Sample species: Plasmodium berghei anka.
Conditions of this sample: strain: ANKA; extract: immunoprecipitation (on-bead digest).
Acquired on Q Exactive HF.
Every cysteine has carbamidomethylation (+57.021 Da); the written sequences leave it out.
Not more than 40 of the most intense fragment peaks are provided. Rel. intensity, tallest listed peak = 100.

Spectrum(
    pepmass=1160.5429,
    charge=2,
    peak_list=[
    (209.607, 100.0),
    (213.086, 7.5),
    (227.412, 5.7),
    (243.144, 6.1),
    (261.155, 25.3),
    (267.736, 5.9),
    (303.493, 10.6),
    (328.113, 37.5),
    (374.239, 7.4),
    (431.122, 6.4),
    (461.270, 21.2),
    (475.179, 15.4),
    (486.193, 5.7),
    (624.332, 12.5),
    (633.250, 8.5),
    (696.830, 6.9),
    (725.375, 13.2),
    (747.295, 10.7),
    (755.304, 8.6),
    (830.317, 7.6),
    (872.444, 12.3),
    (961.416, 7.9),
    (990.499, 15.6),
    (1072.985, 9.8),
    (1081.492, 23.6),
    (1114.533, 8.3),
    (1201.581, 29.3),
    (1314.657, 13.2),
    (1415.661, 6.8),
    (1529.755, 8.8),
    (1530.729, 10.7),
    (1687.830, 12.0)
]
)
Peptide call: SAPN(+0.98)DFSANTISNQFTYSLNK
Estimated probability: 0.99
Formula: C101H150N26O37; Precursor mass error: +2.5 ppm; Matched intensity: 58%; Backbone bonds with an ion: 13 of 20; Measured neutral mass: 2319.071 Da; Order not shown by the fragments: S1-A2, P3-D5, S7-A8, N9-T10, N13-Q14, N20-K21
Peak assignments:
213.086	internal PN(+0.98)
243.144	y(2)-H2O
261.155	y(2)
328.113	internal PN(+0.98)D
374.239	y(3)
461.270	y(4)
475.179	internal PN(+0.98)DF
486.193	b(5)
624.332	y(5)
633.250	b(6)
725.375	y(6)
872.444	y(7)
1072.985	y(19)-NH3^2+
1081.492	y(19)^2+
1114.533	y(9)
1201.581	y(10)
1314.657	y(11)
1529.755	y(13)
1687.830	y(15)